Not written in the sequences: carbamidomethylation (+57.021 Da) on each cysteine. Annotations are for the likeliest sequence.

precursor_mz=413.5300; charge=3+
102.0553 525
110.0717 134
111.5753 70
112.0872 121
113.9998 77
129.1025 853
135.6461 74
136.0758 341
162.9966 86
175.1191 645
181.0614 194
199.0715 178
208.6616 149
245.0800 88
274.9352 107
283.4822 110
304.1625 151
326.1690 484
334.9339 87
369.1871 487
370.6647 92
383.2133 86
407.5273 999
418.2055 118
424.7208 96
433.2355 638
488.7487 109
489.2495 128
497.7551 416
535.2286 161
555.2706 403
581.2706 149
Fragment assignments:
y1 175.1191
y2 304.1625
y3 418.2055
y4 581.2706
y5(2+) 369.1871
y6(2+) 433.2355
y7(2+) 497.7551
y8(2+) 555.2706
b2 245.0800
y6-NH3(2+) 424.7208
y7-H2O(2+) 488.7487
y7-NH3(2+) 489.2495
a1 102.0553
prec-H2O(3+) 407.5273
imm. R-NH3 112.0872
imm. Y 136.0758
Likeliest peptide: EDEKRYNER [very strong, 99%]
Mods: none | Monoisotopic mass: 1237.5687 Da | Explained intensity: 65% | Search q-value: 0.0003 | Protein: Apoptosis-inducing factor 1, mitochondrial (AIFM1, O95831) | Neutral mass: 1237.568 Da

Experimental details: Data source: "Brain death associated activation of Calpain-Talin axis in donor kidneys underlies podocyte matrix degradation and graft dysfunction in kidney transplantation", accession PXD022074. Species sampled: Homo sapiens. Experimental condition: run type: fraction series; material: kidney cortex biopsy, pooled; fraction: gel slice 11. The proteins underwent trypsin digestion. These spectra were measured on Q Exactive HF.